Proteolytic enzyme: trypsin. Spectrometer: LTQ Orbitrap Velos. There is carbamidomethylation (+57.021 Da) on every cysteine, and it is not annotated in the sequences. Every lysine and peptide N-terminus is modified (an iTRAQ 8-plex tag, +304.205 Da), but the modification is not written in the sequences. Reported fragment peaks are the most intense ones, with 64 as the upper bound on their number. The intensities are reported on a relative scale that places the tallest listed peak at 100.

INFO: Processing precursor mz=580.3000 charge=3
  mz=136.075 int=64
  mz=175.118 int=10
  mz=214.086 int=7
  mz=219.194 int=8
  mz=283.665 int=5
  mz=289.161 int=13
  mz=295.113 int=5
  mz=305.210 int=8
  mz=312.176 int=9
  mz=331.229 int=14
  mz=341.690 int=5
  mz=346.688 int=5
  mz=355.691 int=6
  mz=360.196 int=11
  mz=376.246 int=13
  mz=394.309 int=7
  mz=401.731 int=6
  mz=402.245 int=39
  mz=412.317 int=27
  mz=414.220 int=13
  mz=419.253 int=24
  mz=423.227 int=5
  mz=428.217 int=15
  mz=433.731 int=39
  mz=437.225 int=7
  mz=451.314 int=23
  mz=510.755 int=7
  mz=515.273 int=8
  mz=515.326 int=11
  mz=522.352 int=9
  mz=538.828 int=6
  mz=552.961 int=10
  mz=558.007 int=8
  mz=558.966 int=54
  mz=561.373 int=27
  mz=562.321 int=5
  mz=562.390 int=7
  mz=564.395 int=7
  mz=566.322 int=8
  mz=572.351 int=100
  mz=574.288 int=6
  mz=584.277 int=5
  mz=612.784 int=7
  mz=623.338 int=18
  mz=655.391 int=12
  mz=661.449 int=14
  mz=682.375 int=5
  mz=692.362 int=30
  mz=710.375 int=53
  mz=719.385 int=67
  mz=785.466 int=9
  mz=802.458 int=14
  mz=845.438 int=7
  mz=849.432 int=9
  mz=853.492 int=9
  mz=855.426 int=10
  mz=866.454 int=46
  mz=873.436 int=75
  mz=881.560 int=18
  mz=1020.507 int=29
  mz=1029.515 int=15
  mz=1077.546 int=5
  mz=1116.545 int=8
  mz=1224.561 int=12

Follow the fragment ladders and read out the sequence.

The precursor's neutral mass is 1737.878 Da, given m/z 580.3000 and charge 3+.

y ladder, starting at 19.018 for water plus a proton, read from the C-terminus:
y1 175.118: +156.100 = R
y2 289.161: +114.043 = N
y3 402.245: +113.084 = L/I
y4 515.326: +113.081 = L/I
y5 572.351: +57.025 = G
y6 719.385: +147.034 = M(+15.99)
y7 866.454: +147.069 = F
y8 1029.515: +163.061 = Y
y9 1116.545: +87.030 = S
Gap from the last y ion to MH+: 622.34 = a gap (residues unknown)

The b series goes from the N-terminus, and its starting value is a proton (1.007):
b1 419.253: +418.246 = N with the terminal +304.21
b2 566.322: +147.069 = F
b3 623.338: +57.016 = G
b4 710.375: +87.037 = S
b5 873.436: +163.061 = Y
b6 1020.507: +147.071 = F
b8 1224.561: +204.054 = a gap that could be G + M(+15.99)

It matches NFGSYFM[Oxidation]GILNR, which is 1737.882 Da by calculation. Caveat: nothing in these steps tells L from I.

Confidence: firm
Labelled peaks: y5+ 572.351, b5+ 873.436, y6+ 719.385, Y immonium 136.075, precursor-CH4SO+++ 558.966, b4+ 710.375, y7+ 866.454, y7++ 433.731, y3+ 402.245, b4-H2O+ 692.362, b6+ 1020.507, b1+ 419.253, b3+ 623.338, y8+ 1029.515, y7-CH4SO+ 802.458, y2+ 289.161, y6-CH4SO+ 655.391, b8+ 1224.561, y6++ 360.196, y4+ 515.326, b5-H2O+ 855.426, y1+ 175.118, y7-NH3+ 849.432, whole tag 305.210, b2+ 566.322, y9+ 1116.545, a5+ 845.438, y7-CH4SO++ 401.731